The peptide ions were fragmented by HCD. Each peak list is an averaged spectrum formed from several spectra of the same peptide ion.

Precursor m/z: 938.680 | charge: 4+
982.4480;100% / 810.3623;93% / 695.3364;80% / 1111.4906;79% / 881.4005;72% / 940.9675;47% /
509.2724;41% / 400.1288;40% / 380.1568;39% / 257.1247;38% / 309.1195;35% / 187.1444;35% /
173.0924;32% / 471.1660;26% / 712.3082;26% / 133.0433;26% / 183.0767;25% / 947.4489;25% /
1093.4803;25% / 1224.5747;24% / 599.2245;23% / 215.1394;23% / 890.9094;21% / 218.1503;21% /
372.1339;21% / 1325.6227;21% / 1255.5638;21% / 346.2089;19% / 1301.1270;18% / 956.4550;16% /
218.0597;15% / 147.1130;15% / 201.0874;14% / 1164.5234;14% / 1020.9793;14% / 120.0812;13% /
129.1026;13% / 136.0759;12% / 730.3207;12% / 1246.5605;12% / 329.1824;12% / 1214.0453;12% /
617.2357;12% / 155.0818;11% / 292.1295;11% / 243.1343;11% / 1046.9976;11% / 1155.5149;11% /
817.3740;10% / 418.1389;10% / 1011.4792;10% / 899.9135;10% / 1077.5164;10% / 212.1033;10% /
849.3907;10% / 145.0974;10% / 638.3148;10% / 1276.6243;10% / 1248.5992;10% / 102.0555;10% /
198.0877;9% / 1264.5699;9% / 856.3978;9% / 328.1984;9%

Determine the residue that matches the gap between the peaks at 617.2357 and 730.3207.
A gap of 113.0850 fits leucine or isoleucine (L/I), residue mass 113.0841.

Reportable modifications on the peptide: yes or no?
Affirmative: carbamidomethylation on C4 and carbamidomethylation on C10.

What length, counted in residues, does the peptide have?
It has 34 residues.

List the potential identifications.
EAGC[+57.0215]AQLFNC[+57.0215]PVTAIRHDDDGVTIETADGEYQAK [0.99]

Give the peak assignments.
147.1130  y1
218.1503  y2
346.2089  y3
509.2724  y4
638.3148  y5
695.3364  y6
810.3623  y7
881.4005  y8
982.4480  y9
1111.4906  y10
1224.5747  y11
1325.6227  y12
1301.1270  y24(2+)
201.0874  b2
418.1389  b4
617.2357  b6
730.3207  b7
1020.9793  b18(2+)
1214.0453  b22(2+)
1264.5699  b23(2+)
129.1026  y1-H2O
328.1984  y3-H2O
329.1824  y3-NH3
1093.4803  y10-H2O
183.0767  b2-H2O
400.1288  b4-H2O
471.1660  b5-H2O
599.2245  b6-H2O
712.3082  b7-H2O
1155.5149  b21-H2O(2+)
1255.5638  b23-H2O(2+)
102.0555  a1
173.0924  a2
187.1444  TI-CO internal
215.1394  TI internal
218.0597  GC[+57.0215] internal
243.1343  IE internal
292.1295  YQ internal
372.1339  NC[+57.0215]P internal
120.0812  Imm-F
133.0433  Imm-C(cam)
136.0759  Imm-Y

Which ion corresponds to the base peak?
The ion observed at m/z 982.4480 is y9. It represents the last 9 residues (TADGEYQAK), charge 1+.

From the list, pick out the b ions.
b2, b4, b6, b7, b18, b22 and b23.